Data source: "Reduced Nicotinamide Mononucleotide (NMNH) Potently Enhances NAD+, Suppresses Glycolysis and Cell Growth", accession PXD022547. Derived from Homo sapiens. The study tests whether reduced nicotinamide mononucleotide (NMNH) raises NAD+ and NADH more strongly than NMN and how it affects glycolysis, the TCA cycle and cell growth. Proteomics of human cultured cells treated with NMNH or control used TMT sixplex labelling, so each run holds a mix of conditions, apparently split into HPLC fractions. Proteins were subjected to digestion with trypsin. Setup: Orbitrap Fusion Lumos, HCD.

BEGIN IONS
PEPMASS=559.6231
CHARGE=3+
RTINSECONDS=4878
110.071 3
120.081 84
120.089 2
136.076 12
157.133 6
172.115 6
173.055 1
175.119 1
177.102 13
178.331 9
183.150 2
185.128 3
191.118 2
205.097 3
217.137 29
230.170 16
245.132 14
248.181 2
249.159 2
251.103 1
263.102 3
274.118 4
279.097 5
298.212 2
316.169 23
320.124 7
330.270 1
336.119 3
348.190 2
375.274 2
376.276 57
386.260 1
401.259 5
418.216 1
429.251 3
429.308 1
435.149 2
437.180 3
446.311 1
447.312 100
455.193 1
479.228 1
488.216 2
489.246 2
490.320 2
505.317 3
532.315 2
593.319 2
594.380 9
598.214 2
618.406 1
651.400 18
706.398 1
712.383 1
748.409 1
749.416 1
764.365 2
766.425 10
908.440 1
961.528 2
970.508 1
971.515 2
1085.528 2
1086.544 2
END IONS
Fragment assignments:
  376.276 y1
  447.312 y2
  594.380 y3
  651.400 y4
  766.425 y5
  970.508 y7
  1085.528 y8
  245.132 b2
  316.169 b3
  429.251 b4
  764.365 b7
  748.409 y5-H2O
  217.137 a2
  401.259 a4
  157.133 int LA-CO
  173.055 int DG
  177.102 int GF-CO
  185.128 int LA
  205.097 int GF
  251.103 int YD-CO
  263.102 int FD
  279.097 int YD
  298.212 int LAI
  320.124 int DGF
  336.119 int YDG
  348.190 int AIY
  435.149 int DGFD
  120.081 Imm-F
  136.076 Imm-Y
  230.170 whole tag
Proposed peptide: MLAIYDGFDGFAK[+229.1629] [almost certain, 99%]
Monoisotopic mass: 1675.8483 Da
Explained intensity: 85%
Protein match: ATP-dependent 6-phosphofructokinase, platelet type (PFKP, Q01813)
Protein positions: 443-455
Measured neutral mass: 1675.847 Da
Order taken from the database: M1-L2